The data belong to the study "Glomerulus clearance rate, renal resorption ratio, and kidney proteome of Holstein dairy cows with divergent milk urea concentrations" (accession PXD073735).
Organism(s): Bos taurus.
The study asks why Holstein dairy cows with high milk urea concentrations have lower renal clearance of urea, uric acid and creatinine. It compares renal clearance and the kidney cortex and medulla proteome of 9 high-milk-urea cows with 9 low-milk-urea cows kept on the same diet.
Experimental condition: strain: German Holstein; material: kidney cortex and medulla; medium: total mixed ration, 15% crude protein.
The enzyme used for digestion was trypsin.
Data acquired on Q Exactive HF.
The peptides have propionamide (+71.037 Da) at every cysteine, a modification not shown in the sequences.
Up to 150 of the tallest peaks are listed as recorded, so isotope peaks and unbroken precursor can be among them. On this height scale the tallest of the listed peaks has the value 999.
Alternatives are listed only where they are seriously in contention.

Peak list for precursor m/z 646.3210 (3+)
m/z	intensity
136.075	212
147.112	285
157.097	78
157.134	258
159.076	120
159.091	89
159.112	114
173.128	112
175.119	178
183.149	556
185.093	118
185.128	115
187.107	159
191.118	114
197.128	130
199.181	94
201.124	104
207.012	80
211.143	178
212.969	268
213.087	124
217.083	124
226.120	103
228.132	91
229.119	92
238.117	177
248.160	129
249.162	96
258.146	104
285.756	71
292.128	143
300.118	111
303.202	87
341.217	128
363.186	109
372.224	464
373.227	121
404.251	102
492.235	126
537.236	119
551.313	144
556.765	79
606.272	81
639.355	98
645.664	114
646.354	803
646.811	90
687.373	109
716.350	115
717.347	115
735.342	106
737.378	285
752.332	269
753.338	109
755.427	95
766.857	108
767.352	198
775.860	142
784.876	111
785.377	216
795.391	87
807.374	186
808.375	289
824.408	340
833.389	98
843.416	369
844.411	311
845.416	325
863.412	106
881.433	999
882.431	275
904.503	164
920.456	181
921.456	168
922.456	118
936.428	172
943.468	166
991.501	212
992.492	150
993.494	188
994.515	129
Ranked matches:
1) GTPIPDSSSTLGSGEFTGVK, probability 99%
Modified residues: none
Formula: C83H133N21O32
Monoisotopic mass: 1935.9426 Da
Mass error: -0.7 ppm
Explained intensity: 26%
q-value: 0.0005
Source protein: Epidermal growth factor receptor substrate 15-like 1 (EPS15L1, A0A3Q1MMI6)
Taxon: Bos taurus
Neutral mass: 1935.941 Da
Order not shown by the fragments: G1-T2, P3-I4, P5-T10, G14-E15, G18-V19
Peak assignments: y(1) (147.112) | y(3) (303.202) | y(4) (404.251) | y(5) (551.313) | y(7) (737.378) | y(8) (824.408) | y(9) (881.433) | y(10) (994.515) | y(16)++ (784.876) | b(2) (159.076) | y(8)-NH3 (807.374) | y(9)-H2O (863.412) | y(16)-H2O++ (775.860) | b(3)-H2O (238.117) | a(3) (228.132) | internal LGS (258.146) | internal PDS (300.118) | y(9) 13C (882.431)